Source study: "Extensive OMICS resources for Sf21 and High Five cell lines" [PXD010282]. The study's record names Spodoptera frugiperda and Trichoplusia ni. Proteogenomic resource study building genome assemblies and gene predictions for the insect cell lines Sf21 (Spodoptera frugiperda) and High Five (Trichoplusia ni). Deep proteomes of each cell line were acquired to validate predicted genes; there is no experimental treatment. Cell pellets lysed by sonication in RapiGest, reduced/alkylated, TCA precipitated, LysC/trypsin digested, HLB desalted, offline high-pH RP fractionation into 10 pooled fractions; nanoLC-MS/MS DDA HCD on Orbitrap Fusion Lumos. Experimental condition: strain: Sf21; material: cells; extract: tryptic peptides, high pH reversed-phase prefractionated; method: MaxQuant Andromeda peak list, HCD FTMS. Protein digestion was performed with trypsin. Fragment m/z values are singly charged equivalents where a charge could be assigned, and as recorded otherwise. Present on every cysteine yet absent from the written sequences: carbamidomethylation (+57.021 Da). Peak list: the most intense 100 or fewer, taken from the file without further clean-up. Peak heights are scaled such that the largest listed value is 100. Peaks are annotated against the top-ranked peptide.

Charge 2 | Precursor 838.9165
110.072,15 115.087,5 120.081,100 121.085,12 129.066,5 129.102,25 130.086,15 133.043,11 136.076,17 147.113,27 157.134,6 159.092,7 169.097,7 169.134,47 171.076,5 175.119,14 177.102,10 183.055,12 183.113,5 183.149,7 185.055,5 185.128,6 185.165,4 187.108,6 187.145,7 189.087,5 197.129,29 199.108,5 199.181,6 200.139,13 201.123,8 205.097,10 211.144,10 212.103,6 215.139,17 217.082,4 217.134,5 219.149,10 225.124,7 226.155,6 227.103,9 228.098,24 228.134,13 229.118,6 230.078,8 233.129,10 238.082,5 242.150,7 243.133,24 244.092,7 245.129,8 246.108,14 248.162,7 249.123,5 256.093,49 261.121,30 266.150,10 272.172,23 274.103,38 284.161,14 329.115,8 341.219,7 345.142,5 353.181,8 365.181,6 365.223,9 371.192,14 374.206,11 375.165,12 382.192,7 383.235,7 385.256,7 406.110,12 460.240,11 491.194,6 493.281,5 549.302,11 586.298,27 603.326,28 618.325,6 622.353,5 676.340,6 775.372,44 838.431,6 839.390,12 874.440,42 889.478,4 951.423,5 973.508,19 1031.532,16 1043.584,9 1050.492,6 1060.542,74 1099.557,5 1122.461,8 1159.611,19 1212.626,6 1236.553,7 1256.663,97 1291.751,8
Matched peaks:
  175.119 y1
  272.172 y2
  385.256 y3
  603.326 y4
  775.372 y6
  874.440 y7
  973.508 y8
  1060.542 y9
  1159.611 y10
  1256.663 y11
  274.103 b3
  586.298 y4-NH3
  256.093 b3-H2O
  246.108 a3
  169.097 VS-H2O internal
  169.134 PV-CO internal
  183.149 IP-CO internal
  187.108 VS internal
  197.129 PV internal
  211.144 IP internal
  217.134 FP-CO internal
  245.129 FP internal
  249.123 TF internal
  266.150 PVS-H2O internal
  284.161 PVS internal
  371.192 VVGD internal
  120.081 imm F
  159.092 imm W
  121.085 imm F 13C
Likeliest peptide: DGTFPVSVVGDW[Dioxidation]IPR (90%)
Chemical formula: C76H113N19O24 | Error: -1.3 ppm | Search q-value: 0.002 | Observed mass: 1675.818 Da